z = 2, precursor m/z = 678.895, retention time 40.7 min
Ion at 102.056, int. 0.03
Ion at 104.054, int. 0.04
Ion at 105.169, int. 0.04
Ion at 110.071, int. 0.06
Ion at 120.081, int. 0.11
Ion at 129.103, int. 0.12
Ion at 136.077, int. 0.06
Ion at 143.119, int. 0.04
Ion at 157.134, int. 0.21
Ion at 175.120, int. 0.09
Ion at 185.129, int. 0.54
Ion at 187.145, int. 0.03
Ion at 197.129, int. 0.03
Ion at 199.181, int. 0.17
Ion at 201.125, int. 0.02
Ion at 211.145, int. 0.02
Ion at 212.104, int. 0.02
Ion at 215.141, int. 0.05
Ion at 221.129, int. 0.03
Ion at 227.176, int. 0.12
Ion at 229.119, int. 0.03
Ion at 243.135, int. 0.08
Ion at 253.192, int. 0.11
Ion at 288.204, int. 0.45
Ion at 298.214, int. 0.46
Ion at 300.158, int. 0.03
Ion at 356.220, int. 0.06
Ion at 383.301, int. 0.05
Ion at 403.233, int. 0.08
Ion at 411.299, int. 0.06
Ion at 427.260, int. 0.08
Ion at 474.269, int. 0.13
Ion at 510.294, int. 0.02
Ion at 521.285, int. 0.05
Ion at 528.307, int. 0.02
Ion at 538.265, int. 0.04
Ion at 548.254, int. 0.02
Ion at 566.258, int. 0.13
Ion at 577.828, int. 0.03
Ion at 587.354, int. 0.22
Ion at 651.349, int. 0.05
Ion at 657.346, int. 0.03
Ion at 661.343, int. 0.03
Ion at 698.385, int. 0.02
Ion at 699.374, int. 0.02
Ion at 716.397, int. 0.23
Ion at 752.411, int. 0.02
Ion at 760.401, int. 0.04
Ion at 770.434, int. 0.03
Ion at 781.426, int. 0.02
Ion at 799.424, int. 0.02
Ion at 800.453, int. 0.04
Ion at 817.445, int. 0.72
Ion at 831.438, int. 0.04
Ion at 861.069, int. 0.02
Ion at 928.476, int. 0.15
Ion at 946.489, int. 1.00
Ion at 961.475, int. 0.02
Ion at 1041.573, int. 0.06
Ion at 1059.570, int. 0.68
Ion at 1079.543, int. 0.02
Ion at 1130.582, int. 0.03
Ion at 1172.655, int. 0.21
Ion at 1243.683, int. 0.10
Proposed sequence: LALLETELADLR
Confidence: 99%
Calculated monoisotopic mass: 1355.7660 Da
Bonds covered: 10 of 11
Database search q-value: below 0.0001
From protein: YhaN AAA domain-containing protein (DVU_0069, Q72FZ4)
Location: 219-230
Neutral mass: 1355.775 Da
Peak assignments:
  102.056 Imm-E
  157.134 a2
  175.120 y1
  185.129 b2
  199.181 int. LL-CO
  201.125 int. DL-CO
  215.141 int. LE-CO
  227.176 int. LL
  229.119 int. DL
  243.135 int. LE
  288.204 y2
  298.214 b3
  300.158 int. LAD
  356.220 int. LLE
  383.301 a4
  403.233 y3
  411.299 b4
  427.260 int. ALLE
  474.269 y4
  521.285 y9-H2O²⁺
  577.828 y10-H2O²⁺
  587.354 y5
  698.385 y6-H2O
  699.374 y6-NH3
  716.397 y6
  770.434 b7
  817.445 y7
  928.476 y8-H2O
  946.489 y8
  1059.570 y9
  1172.655 y10

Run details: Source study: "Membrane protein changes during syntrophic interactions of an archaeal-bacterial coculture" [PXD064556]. Organisms in this study: Nitratidesulfovibrio vulgaris str. Hildenborough and Methanococcus maripaludis S2. Sample details: material: whole cells; medium: CCMA medium, anaerobic, 37 °C; time: stationary phase. Cleaved with trypsin. Peptides were fragmented with HCD and the spectra were recorded on Orbitrap Exploris 480.